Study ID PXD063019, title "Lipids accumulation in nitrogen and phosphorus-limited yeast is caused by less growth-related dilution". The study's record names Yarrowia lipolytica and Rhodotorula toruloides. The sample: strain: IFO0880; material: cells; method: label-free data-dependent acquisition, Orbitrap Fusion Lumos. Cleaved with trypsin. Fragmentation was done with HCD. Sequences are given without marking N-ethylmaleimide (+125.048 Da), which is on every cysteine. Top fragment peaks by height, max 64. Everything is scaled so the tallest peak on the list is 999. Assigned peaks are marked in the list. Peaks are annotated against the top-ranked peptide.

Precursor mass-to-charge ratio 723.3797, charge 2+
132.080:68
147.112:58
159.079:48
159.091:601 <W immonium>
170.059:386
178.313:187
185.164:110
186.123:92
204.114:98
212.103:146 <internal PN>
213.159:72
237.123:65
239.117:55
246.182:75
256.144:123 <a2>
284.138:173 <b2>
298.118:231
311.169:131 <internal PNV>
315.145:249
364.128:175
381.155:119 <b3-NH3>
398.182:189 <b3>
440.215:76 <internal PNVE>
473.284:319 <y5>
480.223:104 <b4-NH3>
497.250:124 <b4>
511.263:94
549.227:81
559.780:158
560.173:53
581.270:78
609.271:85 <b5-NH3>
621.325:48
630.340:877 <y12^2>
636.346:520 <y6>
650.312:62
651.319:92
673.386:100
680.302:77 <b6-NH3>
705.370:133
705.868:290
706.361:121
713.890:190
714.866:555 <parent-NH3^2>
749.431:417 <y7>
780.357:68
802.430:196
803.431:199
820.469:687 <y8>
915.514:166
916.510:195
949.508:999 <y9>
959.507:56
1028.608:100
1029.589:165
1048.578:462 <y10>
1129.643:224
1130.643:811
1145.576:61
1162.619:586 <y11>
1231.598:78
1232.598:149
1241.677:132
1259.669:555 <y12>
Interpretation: WPNVEALYGGALR (99%)
PTMs: none | Mass error: -1.0 ppm | Share of listed intensity explained: 57% | Protein: BY PROTMAP: gi|472580858|gb|EMS18625.1| 26S proteasome regulatory subunit N5 [Rhodosporidium toruloides NP11] gi|647403496|emb|CDR49610.1| RHTO0S28e01618g1_1 [Rhodosporidium toruloides] (FGENESH: predicted gene_5.201, A0A0K3CE45) | Protein positions: 311-323 | Protein's organism: Rhodotorula toruloides | Order taken from the database: G9-R13